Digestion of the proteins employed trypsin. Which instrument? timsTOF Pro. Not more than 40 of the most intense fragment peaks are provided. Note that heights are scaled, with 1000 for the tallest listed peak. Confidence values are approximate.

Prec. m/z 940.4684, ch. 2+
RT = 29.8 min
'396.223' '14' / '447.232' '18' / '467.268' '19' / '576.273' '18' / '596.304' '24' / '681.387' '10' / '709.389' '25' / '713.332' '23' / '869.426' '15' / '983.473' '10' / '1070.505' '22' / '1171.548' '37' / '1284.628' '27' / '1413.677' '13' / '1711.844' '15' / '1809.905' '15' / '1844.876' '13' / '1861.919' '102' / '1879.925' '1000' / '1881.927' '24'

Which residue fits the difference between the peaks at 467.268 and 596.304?
Difference 129.036, in line with glutamate (E) (residue mass 129.043).

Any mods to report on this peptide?
None to report.

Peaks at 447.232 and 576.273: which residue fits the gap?
The two peaks differ by 129.041; this matches glutamate (E), residue mass 129.043.

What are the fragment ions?
| m/z | ion |
|---|---|
| 447.232 | y_4 |
| 576.273 | y_5 |
| 713.332 | y_6 |
| 869.426 | y_8 |
| 983.473 | y_9 |
| 1070.505 | y_10 |
| 1171.548 | y_11 |
| 1284.628 | y_12 |
| 1413.677 | y_13 |
| 1711.844 | y_16 |
| 396.223 | b_4 |
| 467.268 | b_5 |
| 596.304 | b_6 |
| 709.389 | b_7 |
| 1879.925 | p |

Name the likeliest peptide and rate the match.
APNLAELTSNGVHEGTNR (0.99)

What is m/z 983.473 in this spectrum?
What appears at m/z 983.473 is y_9, namely the last 9 residues (NGVHEGTNR), charge 1+.

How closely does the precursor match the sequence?
The m/z calculates to 940.4665, so the error is +2.0 ppm.

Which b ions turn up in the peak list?
b4, b5, b6 and b7.

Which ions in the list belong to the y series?
y4, y5, y6, y8, y9, y10, y11, y12, y13 and y16.